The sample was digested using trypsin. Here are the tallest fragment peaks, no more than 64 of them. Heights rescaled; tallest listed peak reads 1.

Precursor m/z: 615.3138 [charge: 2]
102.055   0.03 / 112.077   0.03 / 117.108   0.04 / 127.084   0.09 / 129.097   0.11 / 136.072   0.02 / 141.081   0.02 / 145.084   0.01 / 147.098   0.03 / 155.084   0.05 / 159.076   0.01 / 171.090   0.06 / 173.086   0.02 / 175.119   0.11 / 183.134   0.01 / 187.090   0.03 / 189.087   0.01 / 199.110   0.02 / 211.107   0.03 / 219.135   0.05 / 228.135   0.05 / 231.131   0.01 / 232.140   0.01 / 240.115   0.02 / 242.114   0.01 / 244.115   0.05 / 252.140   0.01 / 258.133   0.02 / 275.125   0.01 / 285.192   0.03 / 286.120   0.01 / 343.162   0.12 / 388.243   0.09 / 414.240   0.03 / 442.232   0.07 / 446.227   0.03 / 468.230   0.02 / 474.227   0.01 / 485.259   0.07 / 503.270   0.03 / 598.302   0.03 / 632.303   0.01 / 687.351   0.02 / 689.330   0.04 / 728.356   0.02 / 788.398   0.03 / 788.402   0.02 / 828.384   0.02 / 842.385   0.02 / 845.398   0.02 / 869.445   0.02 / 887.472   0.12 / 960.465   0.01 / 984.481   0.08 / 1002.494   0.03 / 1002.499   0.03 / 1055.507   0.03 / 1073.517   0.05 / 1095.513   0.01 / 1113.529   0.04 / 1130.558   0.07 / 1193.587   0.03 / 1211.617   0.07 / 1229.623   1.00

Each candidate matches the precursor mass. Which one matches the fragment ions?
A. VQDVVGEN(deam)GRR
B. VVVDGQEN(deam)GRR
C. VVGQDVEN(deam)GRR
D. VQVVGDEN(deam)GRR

Select A (VQDVVGEN(deam)GRR). b and y ions with a match: 14 for A, 7 for B, 7 for C and 9 for D.

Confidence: 0.98
Peaks accounted for:
m/z 1229.623: p
m/z 343.162: b3
m/z 887.472: y8
m/z 175.119: y1
m/z 388.243: y3
m/z 984.481: y9-H2O
m/z 442.232: b4
m/z 485.259: y4-H2O
m/z 1130.558: y10
m/z 228.135: b2
m/z 1113.529: y10-NH3
m/z 689.330: y6
m/z 503.270: y4
m/z 1002.494: y9
m/z 1055.507: b10
m/z 102.055: imm E
m/z 211.107: b2-NH3
m/z 869.445: y8-H2O
m/z 788.402: y7
m/z 842.385: b8
m/z 632.303: y5